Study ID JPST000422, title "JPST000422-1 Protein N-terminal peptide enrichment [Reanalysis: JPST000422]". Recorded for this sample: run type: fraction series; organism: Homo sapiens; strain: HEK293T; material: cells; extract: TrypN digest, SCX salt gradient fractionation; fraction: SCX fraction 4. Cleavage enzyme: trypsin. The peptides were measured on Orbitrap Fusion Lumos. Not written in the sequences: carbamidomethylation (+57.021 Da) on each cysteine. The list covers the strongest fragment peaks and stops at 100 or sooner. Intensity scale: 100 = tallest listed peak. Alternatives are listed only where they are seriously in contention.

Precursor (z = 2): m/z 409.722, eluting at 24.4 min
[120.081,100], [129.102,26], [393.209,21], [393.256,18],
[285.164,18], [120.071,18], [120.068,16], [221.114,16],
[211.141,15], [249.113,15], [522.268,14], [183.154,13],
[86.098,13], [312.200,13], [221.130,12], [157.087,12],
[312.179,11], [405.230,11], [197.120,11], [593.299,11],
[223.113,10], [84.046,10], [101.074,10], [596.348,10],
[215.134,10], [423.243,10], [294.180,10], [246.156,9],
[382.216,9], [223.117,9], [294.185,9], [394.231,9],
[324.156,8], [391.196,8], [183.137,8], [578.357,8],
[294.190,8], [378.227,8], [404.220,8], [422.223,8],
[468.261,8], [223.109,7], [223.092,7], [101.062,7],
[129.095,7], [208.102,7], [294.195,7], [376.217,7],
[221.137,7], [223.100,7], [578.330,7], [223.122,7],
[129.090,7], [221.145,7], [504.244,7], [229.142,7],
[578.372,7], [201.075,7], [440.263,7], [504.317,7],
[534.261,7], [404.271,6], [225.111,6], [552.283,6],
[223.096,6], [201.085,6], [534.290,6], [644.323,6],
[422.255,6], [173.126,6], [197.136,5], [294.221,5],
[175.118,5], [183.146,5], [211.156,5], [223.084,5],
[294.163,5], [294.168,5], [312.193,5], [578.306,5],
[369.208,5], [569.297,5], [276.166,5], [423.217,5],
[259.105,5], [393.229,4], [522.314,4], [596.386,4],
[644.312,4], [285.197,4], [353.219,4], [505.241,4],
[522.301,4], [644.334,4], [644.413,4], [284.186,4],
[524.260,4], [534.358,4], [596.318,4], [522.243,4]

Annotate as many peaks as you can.
223.109 -> y(2)+, 324.156 -> y(3)+, 534.290 -> y(5)+, 285.164 -> b(3)+, 382.216 -> b(4)+, 596.348 -> b(6)+, 644.334 -> y(6)-H2O+, 578.330 -> b(6)-H2O+, 129.102 -> a(2)+, 294.185 -> int(PLT-H2O), 312.193 -> int(PLT), 84.046 -> imm. Q-NH3, 86.098 -> imm. L/I, 101.074 -> imm. Q, 120.081 -> imm. F

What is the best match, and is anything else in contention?
GVQPLTFG
Confidence: near certain

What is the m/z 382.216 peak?
m/z 382.216 represents b(4)+, namely the first 4 residues (GVQP), charge 1+.

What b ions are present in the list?
b3, b4 and b6.